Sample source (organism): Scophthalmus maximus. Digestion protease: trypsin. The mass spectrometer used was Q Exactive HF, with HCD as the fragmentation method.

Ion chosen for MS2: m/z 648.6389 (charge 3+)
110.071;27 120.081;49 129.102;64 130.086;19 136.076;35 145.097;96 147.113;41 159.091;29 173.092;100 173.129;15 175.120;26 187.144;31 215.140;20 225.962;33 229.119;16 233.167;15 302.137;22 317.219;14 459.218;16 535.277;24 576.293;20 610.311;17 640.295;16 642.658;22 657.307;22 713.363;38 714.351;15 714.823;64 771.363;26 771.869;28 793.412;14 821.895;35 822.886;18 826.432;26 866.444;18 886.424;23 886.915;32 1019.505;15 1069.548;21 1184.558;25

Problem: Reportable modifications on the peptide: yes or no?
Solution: No modifications to list.

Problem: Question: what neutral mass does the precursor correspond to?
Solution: Computed: 1942.895 Da. Method: (m/z − 1.00728) × 3.

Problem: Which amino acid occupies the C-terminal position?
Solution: The residue is lysine (K).

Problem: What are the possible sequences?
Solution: TAETLDEDGWLHSGDLGK
Confidence: secure, 99%

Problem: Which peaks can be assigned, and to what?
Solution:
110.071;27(Imm-H) 120.081;49(n/a) 129.102;64(y1-H2O) 130.086;19(y1-NH3) 136.076;35(n/a) 145.097;96(a2) 147.113;41(y1) 159.091;29(Imm-W) 173.092;100(b2) 173.129;15(n/a) 175.120;26(n/a) 187.144;31(internal-TL-CO) 215.140;20(internal-TL) 225.962;33(n/a) 229.119;16(internal-LD) 233.167;15(n/a) 302.137;22(b3) 317.219;14(y3) 459.218;16(n/a) 535.277;24(y10 2+) 576.293;20(y6) 610.311;17(n/a) 640.295;16(n/a) 642.658;22(n/a) 657.307;22(y12 2+) 713.363;38(y7) 714.351;15(n/a) 714.823;64(y13 2+) 771.363;26(y14 2+) 771.869;28(y14 2+ M+1) 793.412;14(n/a) 821.895;35(y15 2+) 822.886;18(n/a) 826.432;26(y8) 866.444;18(n/a) 886.424;23(y16 2+) 886.915;32(n/a) 1019.505;15(n/a) 1069.548;21(y10) 1184.558;25(y11)

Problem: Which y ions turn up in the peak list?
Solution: y1, y3, y6, y7, y8, y10, y11, y12, y13, y14, y15 and y16.